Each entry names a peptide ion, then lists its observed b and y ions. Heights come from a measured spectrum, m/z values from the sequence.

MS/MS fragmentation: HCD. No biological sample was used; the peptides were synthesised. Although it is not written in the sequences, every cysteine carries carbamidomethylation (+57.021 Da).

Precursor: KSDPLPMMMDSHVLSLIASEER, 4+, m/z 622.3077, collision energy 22
175.1190	2	y1
217.1057	1	y3++
260.6217	5	y4++
296.1403	18	y5++
304.1616	7	y2
319.6790	7	b6++
331.1612	3	b3
352.6823	15	y6++
409.2243	1	y7++
428.2140	4	b4
433.2041	11	y3
450.7195	1	b8++
516.2397	2	b9++
520.2361	59	y4
528.2524	1	b14+++
541.2980	16	b5
557.2631	4	b15+++
591.2733	100	y5
594.9578	4	b16+++
632.6525	10	b17+++
649.3109	12	y17+++
656.3315	7	b18+++
685.7987	2	b12++
704.3574	16	y6
719.3564	2	y19+++
728.3755	5	y13++
735.3329	4	b13++
769.3913	7	b7
791.8749	7	b14++
793.8958	8	y14++
817.4414	2	y7
835.3910	31	b15++
859.4160	8	y15++
891.9330	79	b16++
900.4318	2	b8
904.4734	2	y8
924.9363	2	y16++
948.4750	24	b17++
973.4626	5	y17++

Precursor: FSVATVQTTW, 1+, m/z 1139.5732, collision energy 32
205.0972	79	y1
235.1077	38	b2
306.1448	100	y2
334.1761	66	b3
405.2133	66	b4
407.1925	34	y3
506.2609	67	b5
535.2511	41	y4
605.3293	36	b6
634.3195	15	y5
733.3879	18	b7
834.4356	8	b8

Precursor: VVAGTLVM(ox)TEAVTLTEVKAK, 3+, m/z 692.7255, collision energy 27
147.1128	4	y1
199.1441	54	b2
218.1499	3	y2
270.1812	8	b3
327.2027	1	b4
346.2449	5	y3
428.2504	2	b5
445.3133	3	y4
530.3240	1	y10++
541.3344	2	b6
574.3559	2	y5
640.4028	2	b7
645.3692	3	y12++
675.4036	10	y6
718.8869	11	y13++
768.4211	18	y14++
788.4876	6	y7
824.9631	14	y15++
875.4870	5	y16++
888.4859	1	b9
889.5353	17	y8
903.9977	25	y17++
939.5162	100	y18++
988.6037	7	y9
989.0505	8	y19++
1059.6409	9	y10
1088.5657	2	b11
1188.6835	3	y11
1289.7311	8	y12
1436.7665	7	y13
1535.8350	3	y14

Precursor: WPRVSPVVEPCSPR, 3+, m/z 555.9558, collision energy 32
175.1190	10	y1
260.1208	2	y4++
272.1717	8	y2
308.6472	34	y5++
359.2037	10	y3
362.2005	17	b6++
411.7347	5	b7++
461.2689	3	b8++
519.2344	13	y4
616.2872	100	y5
626.3409	14	b5
723.3937	2	b6
740.3904	4	y13++
745.3298	22	y6
822.4621	44	b7
844.3982	18	y7
921.5305	16	b8
943.4666	2	y8
1050.5731	10	b9

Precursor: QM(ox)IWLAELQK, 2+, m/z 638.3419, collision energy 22
147.1128	16	y1
275.1714	12	y2
276.1013	31	b2
388.2554	20	y3
389.1853	15	b3
444.2529	9	y7++
500.7949	14	y8++
517.2980	38	y4
574.3126	4	y9++
575.2646	6	b4
588.3351	100	y5
688.3487	4	b5
701.4192	79	y6
759.3858	3	b6
887.4985	62	y7
1000.5826	34	y8
1129.5710	2	b9
1147.6180	2	y9

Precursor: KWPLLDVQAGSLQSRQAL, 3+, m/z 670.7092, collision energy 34
132.1019	43	y1
203.1390	16	y2
315.1815	23	b2
319.7049	3	b5++
331.1976	4	y3
351.6983	3	y6++
377.2183	15	b6++
408.2403	3	y7++
412.2343	4	b3
426.7525	9	b7++
487.2987	21	y4
490.7818	11	b8++
525.3184	21	b4
526.3004	11	b9++
554.8111	5	b10++
574.3307	78	y5
629.3491	4	y12++
638.4025	23	b5
702.3893	100	y6
753.4294	93	b6
815.4734	29	y7
840.4650	5	b15++
852.4978	25	b7
902.5054	23	y8
904.4943	7	b16++
940.0129	4	b17++
941.5127	13	y17++
959.5269	68	y9
980.5564	14	b8
1030.5640	47	y10
1158.6226	9	y11
1195.6470	4	b11

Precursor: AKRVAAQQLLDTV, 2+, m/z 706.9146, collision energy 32
118.0863	5	y1
200.1394	2	b2
219.1339	52	y2
299.1952	1	b6++
334.1609	7	y3
356.2405	12	b3
363.2245	10	b7++
427.2538	77	b8++
447.2449	3	y4
483.7958	100	b9++
526.3460	35	b5
540.3378	33	b10++
560.3290	2	y5
597.3831	20	b6
597.8513	70	b11++
648.3751	14	b12++
671.3961	1	y12++
688.3876	2	y6
725.4417	32	b7
853.5002	38	b8
966.5844	40	b9
1079.6683	25	b10
1194.6953	23	b11
1213.6899	2	y11
1295.7430	1	b12